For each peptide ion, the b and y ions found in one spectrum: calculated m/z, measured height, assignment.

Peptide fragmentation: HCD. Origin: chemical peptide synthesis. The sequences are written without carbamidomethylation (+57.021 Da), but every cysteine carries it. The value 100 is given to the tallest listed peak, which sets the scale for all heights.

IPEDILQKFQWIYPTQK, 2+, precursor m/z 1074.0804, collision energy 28
211.144 : 3 "b2"
275.171 : 6 "y2"
340.187 : 2 "b3"
376.219 : 5 "y3"
473.272 : 100 "y4"
568.298 : 21 "b5"
636.335 : 56 "y5"
681.382 : 10 "b6"
749.419 : 10 "y6"
790.435 : 2 "y12^2"
809.440 : 16 "b7"
837.948 : 2 "b13^2"
846.977 : 10 "y13^2"
904.491 : 9 "y14^2"
935.499 : 17 "y7"
937.535 : 16 "b8"
969.012 : 6 "y15^2"
1001.028 : 5 "b16^2"
1017.538 : 39 "y16^2"
1063.557 : 9 "y8"
1084.604 : 8 "b9"
1210.625 : 21 "y9"
1212.662 : 11 "b10"
1338.720 : 14 "y10"
1398.742 : 9 "b11"
1466.779 : 10 "y11"
1511.826 : 18 "b12"
1579.863 : 6 "y12"
1674.889 : 16 "b13"

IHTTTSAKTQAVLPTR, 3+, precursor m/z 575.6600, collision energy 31
175.119 : 15 "y1"
251.150 : 100 "b2"
352.198 : 15 "b3"
373.219 : 30 "y3"
486.303 : 29 "y4"
507.309 : 5 "y9^2"
585.372 : 27 "y5"
620.338 : 3 "b12^2"
636.867 : 14 "y12^2"
656.409 : 35 "y6"
687.391 : 32 "y13^2"
712.362 : 3 "b7"
737.915 : 94 "y14^2"
784.468 : 21 "y7"
840.457 : 3 "b8"
885.515 : 30 "y8"
1084.647 : 5 "y10"

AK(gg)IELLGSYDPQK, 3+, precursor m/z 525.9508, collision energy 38
147.113 : 5 "y1"
244.129 : 4 "y4^2"
275.171 : 6 "y2"
278.658 : 1 "b4^2"
314.182 : 7 "b2"
372.224 : 100 "y3"
427.266 : 12 "b3"
487.251 : 13 "y4"
556.309 : 22 "b4"
650.314 : 11 "y5"
669.393 : 31 "b5"
737.346 : 11 "y6"
782.477 : 1 "b6"
794.368 : 45 "y7"
907.452 : 5 "y8"

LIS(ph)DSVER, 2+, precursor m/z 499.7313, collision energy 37
175.119 : 78 "y1"
227.175 : 14 "b2"
304.162 : 15 "y2"
403.230 : 13 "y3"
490.262 : 100 "y4"
605.289 : 42 "y5"
772.287 : 20 "y6"

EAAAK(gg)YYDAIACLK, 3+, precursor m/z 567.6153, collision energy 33
147.113 : 6 "y1"
201.087 : 11 "b2"
260.197 : 15 "y2"
272.124 : 4 "b3"
302.678 : 4 "y5^2"
343.161 : 3 "b4"
420.228 : 30 "y3"
477.242 : 11 "y8^2"
491.265 : 100 "y4"
585.299 : 2 "b5"
604.349 : 49 "y5"
641.309 : 1 "b11^2"
675.386 : 49 "y6"
679.842 : 8 "y10^2"
715.361 : 2 "y11^2"
748.362 : 2 "b6"
750.879 : 1 "y12^2"
790.413 : 70 "y7"
953.476 : 28 "y8"
1097.490 : 2 "b9"
1116.539 : 18 "y9"

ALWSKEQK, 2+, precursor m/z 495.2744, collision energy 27
147.113 : 13 "y1"
185.128 : 31 "b2"
275.171 : 11 "y2"
371.208 : 4 "b3"
403.214 : 100 "y6^2"
404.214 : 5 "y3"
458.240 : 4 "b4"
459.756 : 31 "y7^2"
532.309 : 7 "y4"
586.335 : 2 "b5"
619.341 : 48 "y5"
715.377 : 11 "b6"
805.420 : 91 "y6"
843.436 : 6 "b7"
918.504 : 2 "y7"

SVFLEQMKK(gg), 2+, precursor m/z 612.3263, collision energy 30
187.108 : 52 "b2"
261.156 : 44 "y1"
334.176 : 50 "b3"
389.200 : 3 "y5^2"
389.251 : 28 "y2"
445.742 : 8 "y6^2"
447.260 : 7 "b4"
519.276 : 28 "y7^2"
520.291 : 27 "y3"
576.303 : 3 "b5"
648.350 : 26 "y4"
704.361 : 3 "b6"
777.392 : 100 "y5"
835.402 : 2 "b7"
890.476 : 56 "y6"
1037.545 : 64 "y7"

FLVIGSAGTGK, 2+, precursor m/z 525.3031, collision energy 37
147.113 : 5 "y1"
204.134 : 13 "y2"
261.160 : 100 "b2"
305.182 : 15 "y3"
360.228 : 12 "b3"
362.203 : 25 "y4"
433.241 : 17 "y5"
520.273 : 13 "y6"
577.294 : 76 "y7"
690.378 : 59 "y8"
789.446 : 44 "y9"
902.531 : 4 "y10"

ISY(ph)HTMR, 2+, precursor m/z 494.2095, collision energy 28
175.119 : 11 "y1"
201.123 : 9 "b2"
272.637 : 7 "y4^2"
306.159 : 7 "y2"
394.151 : 28 "y5^2"
407.207 : 17 "y3"
437.668 : 100 "y6^2"
444.153 : 1 "b3"
544.266 : 25 "y4"
581.212 : 1 "b4"
787.296 : 29 "y5"
874.328 : 79 "y6"

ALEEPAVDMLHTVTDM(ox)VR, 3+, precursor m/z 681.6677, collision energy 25
185.128 : 23 "b2"
314.171 : 10 "b3"
421.223 : 2 "y3"
443.214 : 9 "b4"
609.802 : 2 "y10^2"
637.297 : 3 "y5"
667.316 : 9 "y11^2"
716.850 : 5 "y12^2"
752.368 : 5 "y13^2"
800.895 : 100 "y14^2"
837.413 : 3 "y7"
865.416 : 22 "y15^2"
929.937 : 43 "y16^2"
974.472 : 3 "y8"

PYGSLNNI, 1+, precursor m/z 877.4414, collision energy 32
246.145 : 11 "y2"
261.123 : 45 "b2"
318.145 : 71 "b3"
405.177 : 100 "b4"
473.272 : 5 "y4"
518.261 : 32 "b5"
560.304 : 2 "y5"
617.325 : 5 "y6"
632.304 : 39 "b6"
746.347 : 32 "b7"
780.389 : 7 "y7"

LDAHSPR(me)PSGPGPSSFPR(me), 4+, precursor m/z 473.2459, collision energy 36
143.597 : 2 "y2^2"
189.135 : 36 "y1"
217.132 : 1 "y3^2"
229.118 : 22 "b2"
286.187 : 81 "y2"
300.155 : 1 "b3"
352.690 : 11 "y6^2"
396.212 : 4 "b7^2"
433.256 : 29 "y3"
437.214 : 20 "b4"
444.738 : 10 "b8^2"
488.254 : 5 "b9^2"
501.754 : 1 "y10^2"
516.765 : 67 "b10^2"
520.288 : 79 "y4"
524.246 : 18 "b5"
565.291 : 6 "b11^2"
593.802 : 100 "b12^2"
607.320 : 89 "y5"
704.373 : 9 "y6"
727.381 : 4 "y14^2"
761.394 : 10 "y7"
791.416 : 3 "b7"
888.469 : 4 "b8"
1032.522 : 9 "b10"
1186.596 : 2 "b12"

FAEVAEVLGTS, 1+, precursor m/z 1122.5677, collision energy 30
207.098 : 2 "y2"
219.113 : 22 "b2"
348.155 : 70 "b3"
377.203 : 4 "y4"
447.224 : 57 "b4"
476.271 : 3 "y5"
518.261 : 45 "b5"
605.314 : 3 "y6"
647.304 : 100 "b6"
746.372 : 39 "b7"
859.456 : 7 "b8"
916.477 : 4 "b9"